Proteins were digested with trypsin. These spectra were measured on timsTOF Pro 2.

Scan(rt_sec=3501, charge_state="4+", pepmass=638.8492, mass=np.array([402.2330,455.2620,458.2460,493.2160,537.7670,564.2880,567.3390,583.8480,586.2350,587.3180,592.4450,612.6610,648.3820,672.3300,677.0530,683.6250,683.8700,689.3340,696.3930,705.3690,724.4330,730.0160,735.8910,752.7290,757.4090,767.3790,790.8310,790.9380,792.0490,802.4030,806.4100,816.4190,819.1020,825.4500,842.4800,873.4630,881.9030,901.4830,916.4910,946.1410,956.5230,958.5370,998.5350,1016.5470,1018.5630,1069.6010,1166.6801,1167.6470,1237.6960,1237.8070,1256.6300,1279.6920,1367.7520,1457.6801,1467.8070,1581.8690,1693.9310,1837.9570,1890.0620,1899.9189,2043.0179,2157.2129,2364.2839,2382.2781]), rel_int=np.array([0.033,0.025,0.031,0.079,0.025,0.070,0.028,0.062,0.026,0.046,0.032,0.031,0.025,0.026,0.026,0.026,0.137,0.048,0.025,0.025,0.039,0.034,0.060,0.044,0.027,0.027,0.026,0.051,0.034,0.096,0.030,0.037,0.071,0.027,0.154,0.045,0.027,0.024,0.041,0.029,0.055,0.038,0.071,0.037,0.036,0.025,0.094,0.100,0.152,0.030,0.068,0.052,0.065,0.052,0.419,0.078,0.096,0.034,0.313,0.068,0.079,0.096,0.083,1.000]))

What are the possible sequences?
VAPEEHPVLLTEAPLNPKANREK (prob. 0.99)

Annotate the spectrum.
y12 2+ at 683.8700, y14 2+ at 790.9380, y7-NH3 at 825.4500, y7 at 842.4800, y8 at 956.5230, y9 at 1069.6010, y10 at 1166.6801, y11 at 1237.6960, y13 at 1467.8070, y15 at 1693.9310, y17 at 1890.0620, y21-H2O at 2364.2839, y21 at 2382.2781